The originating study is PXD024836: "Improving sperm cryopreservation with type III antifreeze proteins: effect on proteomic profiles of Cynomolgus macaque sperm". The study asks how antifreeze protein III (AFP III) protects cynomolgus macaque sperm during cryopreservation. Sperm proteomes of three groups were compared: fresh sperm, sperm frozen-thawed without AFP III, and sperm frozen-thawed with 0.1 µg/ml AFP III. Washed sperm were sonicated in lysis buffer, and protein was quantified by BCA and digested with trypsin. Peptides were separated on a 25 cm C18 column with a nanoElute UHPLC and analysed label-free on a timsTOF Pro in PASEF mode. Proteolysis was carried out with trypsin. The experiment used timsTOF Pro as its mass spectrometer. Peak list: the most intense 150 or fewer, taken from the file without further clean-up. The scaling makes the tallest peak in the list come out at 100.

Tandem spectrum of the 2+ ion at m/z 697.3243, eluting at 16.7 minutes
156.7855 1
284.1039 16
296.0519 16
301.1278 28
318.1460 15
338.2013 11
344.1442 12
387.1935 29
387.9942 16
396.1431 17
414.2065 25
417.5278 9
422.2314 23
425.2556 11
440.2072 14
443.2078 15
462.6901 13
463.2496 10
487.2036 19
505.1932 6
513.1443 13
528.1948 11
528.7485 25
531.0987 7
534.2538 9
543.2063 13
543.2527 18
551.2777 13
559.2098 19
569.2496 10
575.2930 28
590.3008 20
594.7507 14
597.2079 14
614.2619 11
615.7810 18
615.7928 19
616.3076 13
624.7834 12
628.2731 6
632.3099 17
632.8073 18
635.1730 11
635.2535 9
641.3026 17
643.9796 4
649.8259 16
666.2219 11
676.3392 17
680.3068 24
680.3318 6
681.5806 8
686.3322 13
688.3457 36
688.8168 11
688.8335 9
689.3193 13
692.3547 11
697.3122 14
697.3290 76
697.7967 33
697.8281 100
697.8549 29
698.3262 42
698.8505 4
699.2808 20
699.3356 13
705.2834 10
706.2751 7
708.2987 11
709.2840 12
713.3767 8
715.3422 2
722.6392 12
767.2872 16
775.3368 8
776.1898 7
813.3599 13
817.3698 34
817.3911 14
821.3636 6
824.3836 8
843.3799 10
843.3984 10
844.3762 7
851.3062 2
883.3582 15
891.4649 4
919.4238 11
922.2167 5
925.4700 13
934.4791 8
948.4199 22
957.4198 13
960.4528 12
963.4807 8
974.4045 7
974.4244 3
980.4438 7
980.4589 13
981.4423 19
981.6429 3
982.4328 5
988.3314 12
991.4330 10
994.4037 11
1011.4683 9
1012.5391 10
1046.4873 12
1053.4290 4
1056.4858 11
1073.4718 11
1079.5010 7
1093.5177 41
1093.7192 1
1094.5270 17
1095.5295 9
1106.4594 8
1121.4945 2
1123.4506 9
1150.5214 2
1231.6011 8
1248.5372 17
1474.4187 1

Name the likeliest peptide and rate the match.
YHIYHEEFQK
Posterior probability: 99%

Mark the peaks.
301.1278: b2; 414.2065: b3; 422.2314: y3; 534.2538: y4-NH3; 551.2777: y4; 615.7928: y9²⁺; 680.3318: y5; 688.8168: precursor-NH3²⁺; 689.3193: precursor-NH3²⁺+i; 697.3290: precursor²⁺; 697.8281: precursor²⁺+i; 698.3262: precursor²⁺+2i; 817.3911: y6; 843.3799: b6; 844.3762: b6+i; 980.4438: y7; 1093.5177: y8; 1094.5270: y8+i; 1095.5295: y8+2i

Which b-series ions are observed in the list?
b2, b3 and b6.

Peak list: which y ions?
y3, y4, y5, y6, y7, y8 and y9.

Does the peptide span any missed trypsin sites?
No missed sites.

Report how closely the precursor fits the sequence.
Theory gives m/z 697.3304; the error is then -8.7 ppm.